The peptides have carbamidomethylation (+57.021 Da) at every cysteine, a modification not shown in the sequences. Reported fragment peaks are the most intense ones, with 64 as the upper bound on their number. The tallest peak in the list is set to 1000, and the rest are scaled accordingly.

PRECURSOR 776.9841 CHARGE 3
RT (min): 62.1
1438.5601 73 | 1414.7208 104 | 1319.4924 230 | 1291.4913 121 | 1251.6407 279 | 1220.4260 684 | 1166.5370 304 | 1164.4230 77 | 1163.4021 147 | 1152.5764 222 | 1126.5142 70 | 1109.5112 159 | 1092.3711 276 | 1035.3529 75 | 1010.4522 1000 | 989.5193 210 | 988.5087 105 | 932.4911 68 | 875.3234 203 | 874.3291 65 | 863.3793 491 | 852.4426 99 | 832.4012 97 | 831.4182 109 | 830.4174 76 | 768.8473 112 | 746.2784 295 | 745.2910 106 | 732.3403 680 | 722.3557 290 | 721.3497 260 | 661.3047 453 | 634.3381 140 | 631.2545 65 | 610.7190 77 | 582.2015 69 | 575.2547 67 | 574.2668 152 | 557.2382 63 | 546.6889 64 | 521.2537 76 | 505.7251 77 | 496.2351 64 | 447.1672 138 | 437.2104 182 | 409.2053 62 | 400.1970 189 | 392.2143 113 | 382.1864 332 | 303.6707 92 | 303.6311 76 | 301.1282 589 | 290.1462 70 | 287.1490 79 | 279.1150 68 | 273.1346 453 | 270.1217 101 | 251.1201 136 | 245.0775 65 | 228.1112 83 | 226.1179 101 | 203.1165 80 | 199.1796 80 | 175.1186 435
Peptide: no peptide assigned

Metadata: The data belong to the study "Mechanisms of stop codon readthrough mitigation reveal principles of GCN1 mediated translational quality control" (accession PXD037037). The study's record names Caenorhabditis elegans and Homo sapiens. Proteins were proteolysed with trypsin. Spectra were acquired by HCD fragmentation; the instrument was Q Exactive HF.